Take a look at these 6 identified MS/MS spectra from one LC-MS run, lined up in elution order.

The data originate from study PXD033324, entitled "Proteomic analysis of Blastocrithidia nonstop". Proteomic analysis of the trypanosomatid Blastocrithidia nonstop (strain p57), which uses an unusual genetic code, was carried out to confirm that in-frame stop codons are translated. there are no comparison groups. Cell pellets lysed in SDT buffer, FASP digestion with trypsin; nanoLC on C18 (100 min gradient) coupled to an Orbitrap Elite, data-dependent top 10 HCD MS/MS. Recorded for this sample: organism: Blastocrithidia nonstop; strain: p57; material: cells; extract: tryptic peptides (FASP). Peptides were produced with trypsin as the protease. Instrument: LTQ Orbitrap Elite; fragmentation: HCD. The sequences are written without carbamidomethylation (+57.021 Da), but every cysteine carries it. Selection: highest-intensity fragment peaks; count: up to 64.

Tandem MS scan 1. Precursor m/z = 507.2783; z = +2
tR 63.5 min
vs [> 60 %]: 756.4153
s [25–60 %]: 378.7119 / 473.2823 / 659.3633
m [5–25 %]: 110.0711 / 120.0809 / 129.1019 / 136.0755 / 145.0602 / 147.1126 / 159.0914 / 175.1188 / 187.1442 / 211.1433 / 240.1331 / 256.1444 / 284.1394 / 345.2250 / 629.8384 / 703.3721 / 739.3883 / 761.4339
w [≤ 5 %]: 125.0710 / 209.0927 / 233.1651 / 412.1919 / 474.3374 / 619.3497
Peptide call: GSLPWQGLR
ID confidence: good, 95%
Lower-ranked matches: n/a
Mods: none | Molecular formula: C46H72N14O12 | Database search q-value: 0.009
Assigned peaks: 756.4153 [y6], 659.3633 [y5], 378.7119 [y6^2+], 473.2823 [y4], 256.1444 [internal PW-CO], 175.1188 [y1], 345.2250 [y3], 240.1331 [b3-H2O], 284.1394 [internal PW], 211.1433 [internal LP], 159.0914 [Imm-W], 739.3883 [y6-NH3], 145.0602 [b2]

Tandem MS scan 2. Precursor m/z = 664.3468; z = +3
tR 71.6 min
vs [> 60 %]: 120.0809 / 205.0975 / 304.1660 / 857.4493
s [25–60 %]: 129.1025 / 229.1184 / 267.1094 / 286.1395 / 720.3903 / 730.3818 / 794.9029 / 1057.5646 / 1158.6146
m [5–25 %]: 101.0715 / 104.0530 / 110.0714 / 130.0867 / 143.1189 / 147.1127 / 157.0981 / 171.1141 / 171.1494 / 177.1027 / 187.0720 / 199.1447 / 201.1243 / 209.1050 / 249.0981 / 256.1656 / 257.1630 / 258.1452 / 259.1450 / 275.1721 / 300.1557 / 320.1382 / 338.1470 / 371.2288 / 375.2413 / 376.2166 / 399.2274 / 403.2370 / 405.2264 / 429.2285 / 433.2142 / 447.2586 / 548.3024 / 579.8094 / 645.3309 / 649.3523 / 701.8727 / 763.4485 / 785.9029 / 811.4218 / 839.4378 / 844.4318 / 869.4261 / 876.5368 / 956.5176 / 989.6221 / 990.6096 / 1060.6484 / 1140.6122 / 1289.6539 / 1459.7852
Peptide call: FGVVEGLMTTVHATTATQK
ID confidence: firm, 99%
Lower-ranked matches: n/a
Mods: none | Molecular formula: C87H143N23O28S | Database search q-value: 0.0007
Assigned peaks: 205.0975 [b2], 120.0809 [Imm-F], 304.1660 [b3], 857.4493 [y8], 1158.6146 [y11], 720.3903 [y7], 730.3818 [y14^2+], 286.1395 [internal VEG], 794.9029 [y15^2+], 1057.5646 [y10], 129.1025 [y1-H2O], 229.1184 [internal VE], 1289.6539 [y12], 649.3523 [y6], 147.1127 [y1], 300.1557 [internal EGL], 171.1494 [internal VV-CO], 956.5176 [y9], 177.1027 [a2], 785.9029 [y15-H2O^2+], 844.4318 [y16^2+], 201.1243 [internal TV], 258.1452 [y2-NH3], 275.1721 [y2], 110.0714 [Imm-H], 187.0720 [internal EG], 579.8094 [y11^2+], 375.2413 [a4], 130.0867 [y1-NH3], 645.3309 [y12^2+], 429.2285 [y8^2+], 256.1656 [internal GVV], 548.3024 [y5], 104.0530 [Imm-M], 376.2166 [y3], 199.1447 [internal VV], 839.4378 [y8-H2O], 1140.6122 [y11-H2O], 157.0981 [internal GV], 701.8727 [y13^2+], 101.0715 [Imm-Q], 257.1630 [y2-H2O], 399.2274 [internal VEGL], 447.2586 [y4], 403.2370 [b4], 433.2142 [internal MTTV], 143.1189 [internal GL-CO], 209.1050 [internal HA], 171.1141 [internal GL]

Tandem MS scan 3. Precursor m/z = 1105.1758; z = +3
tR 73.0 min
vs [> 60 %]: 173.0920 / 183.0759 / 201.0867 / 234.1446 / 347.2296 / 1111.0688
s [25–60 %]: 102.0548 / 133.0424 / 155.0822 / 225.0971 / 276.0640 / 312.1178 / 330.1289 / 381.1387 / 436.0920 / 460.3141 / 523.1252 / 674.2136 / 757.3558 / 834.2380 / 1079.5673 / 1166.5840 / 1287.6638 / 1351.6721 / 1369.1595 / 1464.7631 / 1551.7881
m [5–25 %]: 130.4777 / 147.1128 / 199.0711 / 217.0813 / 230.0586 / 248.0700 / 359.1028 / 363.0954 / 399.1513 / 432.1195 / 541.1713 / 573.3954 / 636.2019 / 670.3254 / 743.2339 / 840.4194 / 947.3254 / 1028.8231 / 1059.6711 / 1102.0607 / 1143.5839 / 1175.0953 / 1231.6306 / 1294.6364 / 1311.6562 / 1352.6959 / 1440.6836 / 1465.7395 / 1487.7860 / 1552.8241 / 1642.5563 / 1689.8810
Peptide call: EAESCDCLQGFQLSHSLGGGTGSGM[+15.9949]GTLLISK
ID confidence: firm, 99%
Lower-ranked matches: n/a
Mods: oxidation on M25 | Molecular formula: C136H221N39O51S3 | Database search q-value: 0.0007
Assigned peaks: 234.1446 [y2], 201.0867 [b2], 1111.0688 [y23^2+], 173.0920 [a2], 347.2296 [y3], 183.0759 [b2-H2O], 102.0548 [a1], 1351.6721 [y15], 330.1289 [b3], 312.1178 [b3-H2O], 460.3141 [y4], 1464.7631 [y16], 1551.7881 [y17], 1369.1595 [y27^2+], 276.0640 [internal CD], 834.2380 [b7-H2O], 674.2136 [b6-H2O], 133.0424 [Imm-C(cam)], 523.1252 [internal SCDC], 436.0920 [internal CDC], 1166.5840 [y24-NH3^2+], 1079.5673 [y11], 225.0971 [internal SH], 1231.6306 [y25^2+], 1102.0607 [y23-H2O^2+], 217.0813 [internal ES], 1440.6836 [y28-NH3^2+], 947.3254 [b8-H2O], 399.1513 [b4-H2O], 363.0954 [internal SCD], 573.3954 [y5], 1175.0953 [y24^2+], 1311.6562 [y26^2+], 230.0586 [internal SC-H2O], 248.0700 [internal SC], 199.0711 [internal ES-H2O], 147.1128 [y1]

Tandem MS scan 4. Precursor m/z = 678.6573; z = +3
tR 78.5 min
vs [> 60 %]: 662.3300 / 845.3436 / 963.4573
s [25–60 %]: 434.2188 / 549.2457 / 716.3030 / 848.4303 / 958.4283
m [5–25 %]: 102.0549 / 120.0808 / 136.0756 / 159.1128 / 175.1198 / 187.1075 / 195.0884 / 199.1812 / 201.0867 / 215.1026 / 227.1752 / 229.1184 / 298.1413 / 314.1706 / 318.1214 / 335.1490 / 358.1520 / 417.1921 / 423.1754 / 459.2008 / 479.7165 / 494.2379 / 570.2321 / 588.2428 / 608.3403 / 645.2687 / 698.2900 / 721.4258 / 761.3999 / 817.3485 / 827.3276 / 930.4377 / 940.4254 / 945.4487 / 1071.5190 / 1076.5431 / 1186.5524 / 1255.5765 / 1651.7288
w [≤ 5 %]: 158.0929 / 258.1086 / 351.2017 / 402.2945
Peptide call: GHYTEGAELIDSVLDVCR
ID confidence: firm, 99%
Lower-ranked matches: n/a
Mods: only the fixed ones | Molecular formula: C86H136N24O31S | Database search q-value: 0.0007
Assigned peaks: 963.4573 [y8], 845.3436 [b8], 662.3300 [y5], 958.4283 [b9], 848.4303 [y7], 434.2188 [y3], 549.2457 [y4], 716.3030 [b7], 1076.5431 [y9], 761.3999 [y6], 102.0549 [Imm-E], 175.1198 [y1], 318.1214 [y2-NH3], 195.0884 [b2], 817.3485 [a8], 358.1520 [b3], 588.2428 [b5], 645.2687 [b6], 930.4377 [b17^2+], 479.7165 [b9^2+], 335.1490 [y2], 136.0756 [Imm-Y], 945.4487 [y8-H2O], 201.0867 [internal AE], 229.1184 [internal ID], 827.3276 [b8-H2O], 215.1026 [internal DV], 187.1075 [internal SV], 159.1128 [internal SV-CO], 199.1812 [internal LI-CO], 459.2008 [b4], 940.4254 [b9-H2O], 314.1706 [internal AEL], 698.2900 [b7-H2O], 423.1754 [b8^2+], 227.1752 [internal LI], 570.2321 [b5-H2O], 1071.5190 [b10], 1186.5524 [b11], 417.1921 [y3-NH3], 158.0929 [y1-NH3], 258.1086 [internal EGA]

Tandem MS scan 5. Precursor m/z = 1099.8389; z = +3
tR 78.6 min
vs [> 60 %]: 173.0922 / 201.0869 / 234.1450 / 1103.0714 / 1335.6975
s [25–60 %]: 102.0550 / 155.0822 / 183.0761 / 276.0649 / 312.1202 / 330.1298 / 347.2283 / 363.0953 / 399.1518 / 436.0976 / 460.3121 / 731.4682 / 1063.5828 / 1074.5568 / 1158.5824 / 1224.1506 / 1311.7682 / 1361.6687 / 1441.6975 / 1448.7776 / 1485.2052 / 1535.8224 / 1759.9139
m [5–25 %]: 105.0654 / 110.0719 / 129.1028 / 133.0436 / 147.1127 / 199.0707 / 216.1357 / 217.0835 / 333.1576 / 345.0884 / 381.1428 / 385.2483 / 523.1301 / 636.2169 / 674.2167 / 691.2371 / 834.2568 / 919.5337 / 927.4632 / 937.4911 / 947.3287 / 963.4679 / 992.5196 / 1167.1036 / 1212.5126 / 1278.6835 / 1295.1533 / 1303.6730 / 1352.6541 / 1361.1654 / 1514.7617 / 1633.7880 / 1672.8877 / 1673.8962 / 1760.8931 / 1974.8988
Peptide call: EAESCDCLQGFQLSHSLGGGTGSGMGTLLISK
ID confidence: firm, 99%
Lower-ranked matches: n/a
Mods: only the fixed ones | Molecular formula: C136H221N39O50S3 | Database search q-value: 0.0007
Assigned peaks: 234.1450 [y2], 1335.6975 [y15], 1103.0714 [y23^2+], 201.0869 [b2], 173.0922 [a2], 347.2283 [y3], 183.0761 [b2-H2O], 102.0550 [a1], 460.3121 [y4], 1535.8224 [y17], 1158.5824 [y24-NH3^2+], 330.1298 [b3], 1361.6687 [y27^2+ M+1], 399.1518 [b4-H2O], 1063.5828 [y11], 363.0953 [internal SCD], 276.0649 [internal CD], 312.1202 [b3-H2O], 1759.9139 [y19], 731.4682 [y7], 1448.7776 [y16], 1074.5568 [y22^2+], 436.0976 [internal CDC], 1278.6835 [y14], 1673.8962 [y18 M+1], 992.5196 [y21-NH3^2+], 133.0436 [Imm-C(cam)], 1167.1036 [y24^2+], 1352.6541 [y27-NH3^2+], 1303.6730 [y26^2+], 333.1576 [internal QGF], 1361.1654 [y27^2+], 1672.8877 [y18], 919.5337 [y9], 199.0707 [internal ES-H2O], 110.0719 [Imm-H], 217.0835 [internal ES], 523.1301 [internal SCDC], 1295.1533 [y26-NH3^2+], 129.1028 [y1-H2O], 674.2167 [b6-H2O], 345.0884 [internal SCD-H2O], 947.3287 [b8-H2O], 147.1127 [y1], 216.1357 [y2-H2O]

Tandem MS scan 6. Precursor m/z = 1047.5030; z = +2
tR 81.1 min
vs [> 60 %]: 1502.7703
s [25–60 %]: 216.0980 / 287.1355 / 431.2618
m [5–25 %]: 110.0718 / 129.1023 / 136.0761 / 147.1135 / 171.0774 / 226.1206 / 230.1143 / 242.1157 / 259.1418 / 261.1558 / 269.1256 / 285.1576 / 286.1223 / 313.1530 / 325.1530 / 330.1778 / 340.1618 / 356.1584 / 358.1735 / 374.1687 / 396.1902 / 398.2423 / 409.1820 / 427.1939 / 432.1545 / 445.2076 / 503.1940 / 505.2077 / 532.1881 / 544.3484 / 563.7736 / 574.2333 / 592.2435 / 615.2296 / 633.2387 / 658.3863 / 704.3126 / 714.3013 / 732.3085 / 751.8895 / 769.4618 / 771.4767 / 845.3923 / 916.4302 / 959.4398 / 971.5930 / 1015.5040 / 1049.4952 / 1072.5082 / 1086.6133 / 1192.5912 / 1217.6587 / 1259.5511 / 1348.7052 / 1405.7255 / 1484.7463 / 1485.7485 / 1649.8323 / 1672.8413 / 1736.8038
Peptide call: SGAAASM[+15.9949]PGMMDTVLNLGLNK
ID confidence: firm, 99%
Lower-ranked matches: n/a
Mods: oxidation on M7 | Molecular formula: C86H148N24O30S3 | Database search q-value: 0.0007
Assigned peaks: 1502.7703 [y14], 216.0980 [b3], 287.1355 [b4], 431.2618 [y4], 771.4767 [y7], 658.3863 [y6], 1217.6587 [y11], 751.8895 [y14^2+], 358.1735 [b5], 532.1881 [internal PGMMD], 261.1558 [y2], 1086.6133 [y10], 544.3484 [y5], 574.2333 [b7-H2O], 427.1939 [b6-H2O], 129.1023 [y1-H2O], 971.5930 [y9], 285.1576 [internal NLG], 1485.7485 [y14-NH3], 445.2076 [b6], 1672.8413 [y16-CH4SO], 340.1618 [b5-H2O], 592.2435 [b7], 1405.7255 [y13], 330.1778 [a5], 1015.5040 [precursor-CH4SO^2+], 259.1418 [a4], 633.2387 [internal PGMMDT], 230.1143 [internal AAS], 1649.8323 [y15], 1484.7463 [y14-H2O], 286.1223 [internal PGM], 1348.7052 [y12], 269.1256 [b4-H2O], 147.1135 [y1], 1259.5511 [b14-CH4SO], 398.2423 [internal LNLG]